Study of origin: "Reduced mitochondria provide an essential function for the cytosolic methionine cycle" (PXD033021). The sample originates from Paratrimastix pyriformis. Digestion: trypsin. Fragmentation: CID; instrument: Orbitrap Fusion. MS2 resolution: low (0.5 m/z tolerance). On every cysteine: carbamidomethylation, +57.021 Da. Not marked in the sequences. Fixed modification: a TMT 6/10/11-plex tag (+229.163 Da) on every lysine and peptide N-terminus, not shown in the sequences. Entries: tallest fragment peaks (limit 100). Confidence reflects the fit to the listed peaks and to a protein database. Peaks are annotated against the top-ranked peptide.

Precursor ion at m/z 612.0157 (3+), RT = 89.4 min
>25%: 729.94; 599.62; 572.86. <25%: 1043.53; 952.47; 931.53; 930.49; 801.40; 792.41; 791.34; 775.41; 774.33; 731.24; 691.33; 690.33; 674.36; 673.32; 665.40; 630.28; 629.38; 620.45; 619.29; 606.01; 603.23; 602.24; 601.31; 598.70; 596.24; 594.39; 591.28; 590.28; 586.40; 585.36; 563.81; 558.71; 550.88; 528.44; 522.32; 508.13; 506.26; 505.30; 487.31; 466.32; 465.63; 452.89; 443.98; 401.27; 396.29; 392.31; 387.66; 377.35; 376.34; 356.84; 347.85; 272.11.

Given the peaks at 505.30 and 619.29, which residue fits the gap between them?
Gap: 113.99 | Match: asparagine (N) | Residue mass: 114.04

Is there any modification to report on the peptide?
No, nothing to report.

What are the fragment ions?
376.34 (y1), 505.30 (y2), 619.29 (y3), 690.33 (y4), 791.34 (y5), 801.40 (b6), 401.27 (b6(2+)), 930.49 (b7), 465.63 (b7(2+)), 1043.53 (b8), 522.32 (b8(2+)), 572.86 (b9(2+)), 665.40 (b11(2+)), 729.94 (b12(2+)), 602.24 (y3-NH3), 673.32 (y4-NH3), 774.33 (y5-NH3), 392.31 (b6-H2O(2+)), 563.81 (b9-H2O(2+)), 599.62 (b10-H2O(2+)), 606.01 (precursor-H2O(3+)), 377.35 (y1 13C), 506.26 (y2 13C), 620.45 (y3 13C), 674.36 (y4-NH3 13C), 691.33 (y4 13C), 775.41 (y5-NH3 13C), 792.41 (y5 13C), 931.53 (b7 13C)

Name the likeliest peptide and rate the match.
{"NALTTAELTANEK": "confident, 99%"}

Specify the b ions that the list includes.
b6, b7, b8, b9, b11 and b12.

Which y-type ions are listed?
y1, y2, y3, y4 and y5.

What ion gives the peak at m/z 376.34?
The ion y1 accounts for m/z 376.34: the last residue (K), charge 1+.